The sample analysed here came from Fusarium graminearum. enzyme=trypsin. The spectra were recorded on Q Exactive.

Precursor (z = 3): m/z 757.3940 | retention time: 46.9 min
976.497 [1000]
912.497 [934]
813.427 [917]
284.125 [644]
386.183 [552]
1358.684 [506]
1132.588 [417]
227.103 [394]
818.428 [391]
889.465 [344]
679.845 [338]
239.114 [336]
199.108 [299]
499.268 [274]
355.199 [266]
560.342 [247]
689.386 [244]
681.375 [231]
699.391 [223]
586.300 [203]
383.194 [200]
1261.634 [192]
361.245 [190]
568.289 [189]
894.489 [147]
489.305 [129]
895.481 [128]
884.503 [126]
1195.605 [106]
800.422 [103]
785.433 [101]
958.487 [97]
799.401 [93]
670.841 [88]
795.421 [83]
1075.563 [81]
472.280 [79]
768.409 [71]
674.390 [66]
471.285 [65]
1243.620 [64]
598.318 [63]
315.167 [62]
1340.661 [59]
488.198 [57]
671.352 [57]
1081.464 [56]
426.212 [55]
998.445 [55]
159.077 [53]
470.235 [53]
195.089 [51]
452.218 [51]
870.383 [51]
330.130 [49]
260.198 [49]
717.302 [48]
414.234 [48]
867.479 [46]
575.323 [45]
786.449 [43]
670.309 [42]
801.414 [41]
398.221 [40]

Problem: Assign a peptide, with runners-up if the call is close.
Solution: THFISLNVPEGVSAEEAQTIK
Reliability: 99%

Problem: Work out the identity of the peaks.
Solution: 159.08 internal-SA, 199.11 internal-PE-CO, 227.10 internal-PE, 239.11 b2, 260.20 y2, 284.13 internal-PEG, 315.17 internal-SLN, 330.13 internal-AEE, 361.25 y3, 383.19 internal-VPEG, 386.18 b3, 398.22 internal-HFI, 414.23 internal-SLNV, 472.28 y4-NH3, 489.31 y4, 499.27 b4, 560.34 y5, 568.29 b5-H2O, 586.30 b5, 670.84 y13-H2O²⁺, 679.85 y13²⁺, 681.38 b6-H2O, 689.39 y6, 699.39 b6, 785.43 a7, 795.42 b7-H2O, 800.42 y7-H2O, 813.43 b7, 818.43 y7, 884.50 a8, 889.47 y8, 894.49 b8-H2O, 912.50 b8, 958.49 y9-H2O, 976.50 y9, 1075.56 y10, 1132.59 y11, 1195.61 b11, 1243.62 y12-H2O, 1261.63 y12, 1358.68 y13

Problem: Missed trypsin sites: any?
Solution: Missed cleavages: none.

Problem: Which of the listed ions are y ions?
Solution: y2, y3, y4, y5, y6, y7, y8, y9, y10, y11, y12 and y13.

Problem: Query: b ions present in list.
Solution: b2, b3, b4, b5, b6, b7, b8 and b11.

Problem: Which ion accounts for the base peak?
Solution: m/z 976.497 is identified as y9, representing the last 9 residues (SAEEAQTIK), charge 1+.